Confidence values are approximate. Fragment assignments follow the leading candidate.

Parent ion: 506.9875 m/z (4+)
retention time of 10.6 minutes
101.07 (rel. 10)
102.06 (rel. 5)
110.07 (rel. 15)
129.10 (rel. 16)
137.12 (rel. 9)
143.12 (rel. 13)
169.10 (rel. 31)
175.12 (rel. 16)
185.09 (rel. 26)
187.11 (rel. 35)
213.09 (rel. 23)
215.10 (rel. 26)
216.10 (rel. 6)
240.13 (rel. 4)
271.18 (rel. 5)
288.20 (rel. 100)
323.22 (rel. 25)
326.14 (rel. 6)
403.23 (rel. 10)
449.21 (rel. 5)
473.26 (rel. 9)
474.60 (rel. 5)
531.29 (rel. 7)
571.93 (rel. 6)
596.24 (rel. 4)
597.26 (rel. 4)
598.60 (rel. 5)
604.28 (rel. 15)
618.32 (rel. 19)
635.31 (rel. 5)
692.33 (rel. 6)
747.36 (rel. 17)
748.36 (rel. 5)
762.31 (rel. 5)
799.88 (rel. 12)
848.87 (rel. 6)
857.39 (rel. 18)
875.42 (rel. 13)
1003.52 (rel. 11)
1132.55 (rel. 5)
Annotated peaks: 175.12 -> y1, 288.20 -> y2, 403.23 -> y3, 531.29 -> y4, 618.32 -> y5, 747.36 -> y6, 875.42 -> y7, 1003.52 -> y8, 1132.55 -> y9, 635.31 -> y10++, 692.33 -> y11++, 799.88 -> y13++, 857.39 -> y14++, 571.93 -> y14+++, 604.28 -> y15+++, 215.10 -> b2, 271.18 -> y2-NH3, 848.87 -> y14-NH3++, 187.11 -> a2, 185.09 -> internal DP-CO, 213.09 -> internal DP, 216.10 -> internal SQ, 101.07 -> Imm-Q, 102.06 -> Imm-E, 110.07 -> Imm-H
Likeliest peptide: VDPDSQNHEKQESQDLR (prob. 99%)
Monoisotopic mass: 2023.9195 Da | Precursor mass error: +0.7 ppm | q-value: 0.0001 | Protein match: Isoform 4 of Nucleolar and spindle-associated protein 1 (NUSAP1, Q9BXS6-4) | Organism: Homo sapiens

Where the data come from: Sample species: Homo sapiens. Conditions of this sample: strain: HEK293T; material: nuclear extract pull-down; extract: mononucleosome pull-down, in-gel digest; bait: H2AK119ub1 mononucleosome and unmodified H2A mononucleosome mixed. Digestion: trypsin. Run on Q Exactive, fragmented with HCD.